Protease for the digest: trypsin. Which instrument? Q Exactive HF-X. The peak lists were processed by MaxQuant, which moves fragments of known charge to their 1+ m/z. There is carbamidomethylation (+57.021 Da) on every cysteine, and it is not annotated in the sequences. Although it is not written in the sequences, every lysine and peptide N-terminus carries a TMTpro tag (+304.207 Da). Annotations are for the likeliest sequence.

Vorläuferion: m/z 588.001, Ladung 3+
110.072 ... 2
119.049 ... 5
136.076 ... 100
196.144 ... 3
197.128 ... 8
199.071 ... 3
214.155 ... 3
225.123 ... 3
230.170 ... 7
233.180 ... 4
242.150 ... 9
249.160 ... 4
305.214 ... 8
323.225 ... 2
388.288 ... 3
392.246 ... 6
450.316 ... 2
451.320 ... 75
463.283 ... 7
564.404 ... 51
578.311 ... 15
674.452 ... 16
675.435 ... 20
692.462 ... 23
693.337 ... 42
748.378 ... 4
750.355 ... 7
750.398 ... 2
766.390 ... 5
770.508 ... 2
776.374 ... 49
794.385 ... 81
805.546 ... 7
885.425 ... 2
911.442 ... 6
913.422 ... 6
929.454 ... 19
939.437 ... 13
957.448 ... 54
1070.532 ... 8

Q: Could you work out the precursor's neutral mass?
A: Neutral mass: 1760.981 Da; formula: (m/z − 1.00728) × 3.

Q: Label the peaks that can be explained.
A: Y immonium 136.08 | b5 794.39 | y1 451.32 | b6 957.45 | y2 564.40 | b5-H2O 776.37 | b4 693.34 | y3 692.46 | y3-NH3 675.44 | a6 929.45 | y3-H2O 674.45 | b3 578.31 | b6-H2O 939.44 | int. IQ 242.15 | whole tag 305.21 | b7 1070.53 | y4 805.55 | b2 463.28 | b1 392.25 | a5 766.39 | int. IQ-CO 214.16

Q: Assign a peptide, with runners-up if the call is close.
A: SADDTYIQLK [firm, 99%]

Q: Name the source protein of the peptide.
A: Pleckstrin homology domain-containing family A member 7 isoform X1 (PLEKHA7, A0A9F5N3U3), residues 413 to 422.

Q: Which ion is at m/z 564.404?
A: m/z 564.404 is identified as y2, representing the last 2 residues (LK), charge 1+.